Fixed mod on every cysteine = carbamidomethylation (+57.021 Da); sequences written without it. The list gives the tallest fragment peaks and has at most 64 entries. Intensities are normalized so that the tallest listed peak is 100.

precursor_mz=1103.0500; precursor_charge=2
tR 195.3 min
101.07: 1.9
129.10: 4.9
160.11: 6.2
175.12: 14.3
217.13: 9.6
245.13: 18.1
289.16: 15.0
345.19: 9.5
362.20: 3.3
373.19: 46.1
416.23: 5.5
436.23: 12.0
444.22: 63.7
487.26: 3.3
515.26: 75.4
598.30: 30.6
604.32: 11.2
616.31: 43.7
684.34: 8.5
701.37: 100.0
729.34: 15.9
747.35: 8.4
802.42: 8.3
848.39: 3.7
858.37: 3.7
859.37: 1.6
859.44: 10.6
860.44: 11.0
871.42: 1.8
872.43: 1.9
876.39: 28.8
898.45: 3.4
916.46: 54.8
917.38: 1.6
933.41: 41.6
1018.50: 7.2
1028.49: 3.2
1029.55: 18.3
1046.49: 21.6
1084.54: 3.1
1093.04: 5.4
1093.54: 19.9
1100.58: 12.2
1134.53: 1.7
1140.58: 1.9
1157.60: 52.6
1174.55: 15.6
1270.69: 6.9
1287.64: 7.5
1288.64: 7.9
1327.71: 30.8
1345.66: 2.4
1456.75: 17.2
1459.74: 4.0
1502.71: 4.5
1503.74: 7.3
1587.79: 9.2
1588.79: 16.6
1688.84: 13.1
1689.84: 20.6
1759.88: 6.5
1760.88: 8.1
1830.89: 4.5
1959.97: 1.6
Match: (+42.01)-FGQAATMEGIGAIGGTPPAFNR
Estimated confidence: good, 90%
Modifications: acetylation on the N-terminus | Theoretical neutral mass: 2204.0684 Da | Intensity explained: 46% | Cleavages seen: 17 of 21 | Protein's organism: Homo sapiens | Measured neutral mass: 2204.085 Da | Order not shown by the fragments: F1-A4, P18-A19
Identified fragments: {"175.12": "y1 +R", "289.16": "y2 +N", "436.23": "y3 +F", "604.32": "y5 +PA", "701.37": "y6 +P", "802.42": "y7 +T", "859.44": "y8 +G", "916.46": "y9 +G", "1029.55": "y10 +I", "1100.58": "y11 +A", "1157.60": "y12 +G", "1270.69": "y13 +I", "1327.71": "y14 +G", "1456.75": "y15 +E", "1587.79": "y16 +M", "1688.84": "y17 +T", "1759.88": "y18 +A", "684.34": "y6-17", "898.45": "y9-18", "1140.58": "y12-17", "917.38": "b9-18", "101.07": "imm. Q", "860.44": "y8+i", "1588.79": "y16+i", "1689.84": "y17+i", "1760.88": "y18+i"}

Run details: Species sampled: Homo sapiens. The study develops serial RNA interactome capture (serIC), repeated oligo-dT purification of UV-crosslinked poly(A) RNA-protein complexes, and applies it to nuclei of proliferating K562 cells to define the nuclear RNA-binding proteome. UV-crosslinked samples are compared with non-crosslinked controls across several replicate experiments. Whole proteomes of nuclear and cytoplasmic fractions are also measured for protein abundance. Recorded for this sample: strain: K562; material: nuclei; treatment: UV crosslinking; dose: 0.4 J/cm2 UVC; extract: serial poly(A) RNA interactome capture; method: nanoLC-MS/MS Q Exactive Plus, data-dependent; fraction: strong anion exchange pH 11. enzyme=trypsin. Fragmentation was carried out by HCD.